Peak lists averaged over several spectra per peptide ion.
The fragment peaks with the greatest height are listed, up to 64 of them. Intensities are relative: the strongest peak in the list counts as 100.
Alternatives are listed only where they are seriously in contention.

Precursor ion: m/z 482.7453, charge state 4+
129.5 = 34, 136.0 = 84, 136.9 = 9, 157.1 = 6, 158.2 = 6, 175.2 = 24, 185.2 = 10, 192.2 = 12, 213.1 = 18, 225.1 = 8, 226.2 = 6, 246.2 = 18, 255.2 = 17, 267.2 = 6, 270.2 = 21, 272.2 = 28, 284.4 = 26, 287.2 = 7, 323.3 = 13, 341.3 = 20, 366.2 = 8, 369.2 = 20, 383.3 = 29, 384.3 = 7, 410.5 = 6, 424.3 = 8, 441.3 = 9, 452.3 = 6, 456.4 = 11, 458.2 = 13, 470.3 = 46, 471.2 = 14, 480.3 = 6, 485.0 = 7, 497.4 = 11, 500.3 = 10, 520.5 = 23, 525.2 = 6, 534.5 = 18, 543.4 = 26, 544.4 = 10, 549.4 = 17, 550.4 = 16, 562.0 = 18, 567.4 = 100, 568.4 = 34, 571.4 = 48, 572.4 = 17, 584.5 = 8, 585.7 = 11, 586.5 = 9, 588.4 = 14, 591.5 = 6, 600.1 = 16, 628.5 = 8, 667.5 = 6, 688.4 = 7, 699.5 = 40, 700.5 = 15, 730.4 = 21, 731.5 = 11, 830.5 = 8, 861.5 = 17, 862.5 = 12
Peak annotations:
mz,ion
175.2,y1
246.2,y2
383.3,y3
192.2,y3 2+
470.3,y4
567.4,y5
284.4,y5 2+
730.4,y6
861.5,y7
272.2,b2
458.2,b3
571.4,b4
699.5,b5
456.4,b7 2+
534.5,b9 2+
600.1,b10 2+
157.1,y1-H2O
452.3,y4-H2O
549.4,y5-H2O
255.2,b2-NH3
441.3,b3-NH3
136.0,imm Y
384.3,y3 isotope
471.2,y4 isotope
568.4,y5 isotope
572.4,b4 isotope
700.5,b5 isotope
731.5,y6 isotope
Interpretation: DRWLKPDGVMYPSHAR, 0.99
Chemical formula: C86H130N26O23S | Calculated monoisotopic mass: 1926.9523 Da | Residues the ladder does not order: D1-R2, P6-D7, G8-V9

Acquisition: Organism of origin: Zea mays. Fragmentation used: HCD. MS2 resolution: low (0.5 m/z tolerance).